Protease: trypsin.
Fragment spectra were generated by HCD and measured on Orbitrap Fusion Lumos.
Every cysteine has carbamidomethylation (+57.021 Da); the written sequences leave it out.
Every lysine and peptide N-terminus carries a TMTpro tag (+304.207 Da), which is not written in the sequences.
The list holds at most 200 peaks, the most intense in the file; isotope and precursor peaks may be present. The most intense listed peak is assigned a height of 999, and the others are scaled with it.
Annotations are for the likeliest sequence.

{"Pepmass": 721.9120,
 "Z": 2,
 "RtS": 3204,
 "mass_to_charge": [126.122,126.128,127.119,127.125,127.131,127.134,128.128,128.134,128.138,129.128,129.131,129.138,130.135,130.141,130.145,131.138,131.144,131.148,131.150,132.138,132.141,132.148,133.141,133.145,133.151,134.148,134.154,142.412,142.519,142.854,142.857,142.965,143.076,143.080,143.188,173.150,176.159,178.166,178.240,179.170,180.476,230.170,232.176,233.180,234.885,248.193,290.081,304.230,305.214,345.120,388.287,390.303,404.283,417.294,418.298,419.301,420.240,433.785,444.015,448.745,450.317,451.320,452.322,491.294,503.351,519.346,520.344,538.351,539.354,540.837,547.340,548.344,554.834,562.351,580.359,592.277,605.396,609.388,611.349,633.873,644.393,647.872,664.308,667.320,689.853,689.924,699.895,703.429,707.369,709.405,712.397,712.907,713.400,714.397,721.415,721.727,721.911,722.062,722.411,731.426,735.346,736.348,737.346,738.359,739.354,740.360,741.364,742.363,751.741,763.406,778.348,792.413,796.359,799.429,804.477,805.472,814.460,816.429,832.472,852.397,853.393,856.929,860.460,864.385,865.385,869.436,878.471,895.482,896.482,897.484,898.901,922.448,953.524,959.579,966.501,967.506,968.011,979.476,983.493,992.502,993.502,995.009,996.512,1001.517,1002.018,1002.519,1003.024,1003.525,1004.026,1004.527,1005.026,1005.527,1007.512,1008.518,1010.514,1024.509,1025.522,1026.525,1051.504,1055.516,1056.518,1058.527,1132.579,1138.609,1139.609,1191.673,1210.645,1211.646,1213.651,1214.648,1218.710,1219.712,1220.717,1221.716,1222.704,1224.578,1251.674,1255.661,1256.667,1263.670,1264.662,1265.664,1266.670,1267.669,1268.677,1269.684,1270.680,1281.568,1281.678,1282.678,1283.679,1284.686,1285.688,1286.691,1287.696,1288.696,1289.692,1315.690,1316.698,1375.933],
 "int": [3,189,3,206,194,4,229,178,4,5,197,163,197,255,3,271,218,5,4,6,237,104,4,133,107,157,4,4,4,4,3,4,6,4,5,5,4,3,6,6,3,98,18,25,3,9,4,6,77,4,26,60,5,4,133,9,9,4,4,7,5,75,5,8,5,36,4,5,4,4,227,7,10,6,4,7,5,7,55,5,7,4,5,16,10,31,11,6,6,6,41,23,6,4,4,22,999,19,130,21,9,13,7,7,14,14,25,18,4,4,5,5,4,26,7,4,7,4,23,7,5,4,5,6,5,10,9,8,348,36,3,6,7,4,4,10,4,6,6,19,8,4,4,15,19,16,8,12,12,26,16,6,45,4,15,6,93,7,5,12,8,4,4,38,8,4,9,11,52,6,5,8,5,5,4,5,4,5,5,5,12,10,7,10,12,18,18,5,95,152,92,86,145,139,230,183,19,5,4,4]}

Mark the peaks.
mz,ion
126.12,reporter
126.13,reporter
127.12,reporter
127.13,reporter
127.13,reporter
127.13,reporter
128.13,reporter
128.13,reporter
128.14,reporter
129.13,reporter
129.13,reporter
129.14,reporter
130.14,reporter
130.14,reporter
130.15,reporter
131.14,reporter
131.14,reporter
131.15,reporter
131.15,reporter
132.14,reporter
132.14,reporter
132.15,reporter
133.14,reporter
133.15,reporter
133.15,reporter
134.15,reporter
134.15,reporter
305.21,intact tag
390.30,a1
418.30,b1
419.30,b1 M+1
448.75,y5 2+
451.32,y1
452.32,y1 M+1
519.35,a2
520.34,a2 M+1
547.34,b2
548.34,b2 M+1
611.35,y2
644.39,b3
703.43,a4
712.40,y3
713.40,y3 M+1
721.91,precursor 2+
722.41,precursor 2+ M+1
731.43,b4
799.43,y4
804.48,a5
814.46,b5-H2O
832.47,b5
878.47,y5-H2O
896.48,y5
897.48,y5 M+1
992.50,b6
993.50,b6 M+1
1007.51,y6-H2O
1008.52,y6-H2O M+1
1025.52,y6
1026.53,y6 M+1

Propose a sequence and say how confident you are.
LEPSTCK [high, 99%]

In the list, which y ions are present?
y1, y2, y3, y4, y5 and y6.

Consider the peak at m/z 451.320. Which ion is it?
m/z 451.320, ion y1, the last residue (K), charge 1+.

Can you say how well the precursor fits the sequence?
theoretical_mz=721.9121; error=-0.1 ppm.